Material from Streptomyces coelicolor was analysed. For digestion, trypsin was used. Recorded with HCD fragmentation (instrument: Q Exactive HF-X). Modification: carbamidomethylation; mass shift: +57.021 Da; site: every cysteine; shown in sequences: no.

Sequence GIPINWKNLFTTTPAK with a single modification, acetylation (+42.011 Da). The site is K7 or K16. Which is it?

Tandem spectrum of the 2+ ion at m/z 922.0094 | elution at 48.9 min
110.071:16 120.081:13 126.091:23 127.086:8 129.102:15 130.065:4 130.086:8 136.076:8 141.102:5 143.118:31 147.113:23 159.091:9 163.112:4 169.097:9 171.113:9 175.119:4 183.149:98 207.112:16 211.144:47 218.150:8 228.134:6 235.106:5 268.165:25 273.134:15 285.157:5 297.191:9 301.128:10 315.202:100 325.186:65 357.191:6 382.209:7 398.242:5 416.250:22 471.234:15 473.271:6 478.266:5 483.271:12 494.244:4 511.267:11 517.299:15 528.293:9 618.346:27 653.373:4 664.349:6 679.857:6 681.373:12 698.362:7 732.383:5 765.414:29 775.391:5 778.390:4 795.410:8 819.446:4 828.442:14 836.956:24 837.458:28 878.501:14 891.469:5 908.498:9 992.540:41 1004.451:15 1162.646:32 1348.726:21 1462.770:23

Site: K7. Peptide: GIPINWK[+42.0106]NLFTTTPAK. Judged by y3+ at 315.202, y7+ at 765.414 and y9+ at 992.540, the fit is to K7 and not to K16.

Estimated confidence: 99%
Interpreted peaks:
120.081,imm(F)
126.091,imm(K(ac)-NH3)
129.102,y1-H2O+
130.086,y1-NH3+
141.102,internal-PA-CO
143.118,a2+
147.113,y1+
159.091,imm(W)
169.097,internal-PA
171.113,b2+
183.149,internal-IP-CO
211.144,internal-IP
218.150,y2+
228.134,internal-IN
268.165,b3+
273.134,internal-NW-CO
285.157,internal-K[+42.0106]N
297.191,y3-H2O+
301.128,internal-NW
315.202,y3+
325.186,internal-PIN
357.191,internal-WK[+42.0106]
398.242,y4-H2O+
416.250,y4+
471.234,internal-NWK[+42.0106]
478.266,b5-NH3+
511.267,internal-PINW
517.299,y5+
618.346,y6+
653.373,a6+
664.349,b6-NH3+
681.373,b6+
765.414,y7+
795.410,internal-PINWK[+42.0106]N
828.442,y14-NH3++
836.956,y14++
837.458,y14++ isotope
878.501,y8+
992.540,y9+
1162.646,y10+
1348.726,y11+
1462.770,y12+